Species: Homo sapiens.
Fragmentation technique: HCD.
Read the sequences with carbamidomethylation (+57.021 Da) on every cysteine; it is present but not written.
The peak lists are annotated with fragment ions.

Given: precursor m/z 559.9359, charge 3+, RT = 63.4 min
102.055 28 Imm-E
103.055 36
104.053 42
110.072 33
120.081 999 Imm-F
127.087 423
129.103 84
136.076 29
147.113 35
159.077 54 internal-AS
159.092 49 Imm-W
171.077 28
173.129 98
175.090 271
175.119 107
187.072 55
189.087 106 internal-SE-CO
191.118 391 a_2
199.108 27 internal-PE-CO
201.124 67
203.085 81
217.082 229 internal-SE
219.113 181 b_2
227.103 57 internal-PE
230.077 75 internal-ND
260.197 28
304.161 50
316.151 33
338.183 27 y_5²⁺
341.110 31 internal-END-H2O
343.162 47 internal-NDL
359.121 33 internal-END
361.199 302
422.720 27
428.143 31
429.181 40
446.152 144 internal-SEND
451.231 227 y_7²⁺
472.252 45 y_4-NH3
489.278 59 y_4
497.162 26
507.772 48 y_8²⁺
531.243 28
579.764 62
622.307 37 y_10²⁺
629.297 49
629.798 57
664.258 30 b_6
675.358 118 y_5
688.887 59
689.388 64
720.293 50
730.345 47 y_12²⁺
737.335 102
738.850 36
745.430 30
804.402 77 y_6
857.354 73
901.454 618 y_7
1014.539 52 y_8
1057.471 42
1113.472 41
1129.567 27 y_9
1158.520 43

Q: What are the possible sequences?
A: {"FASENDLPEWKERG": "confident, 99%"}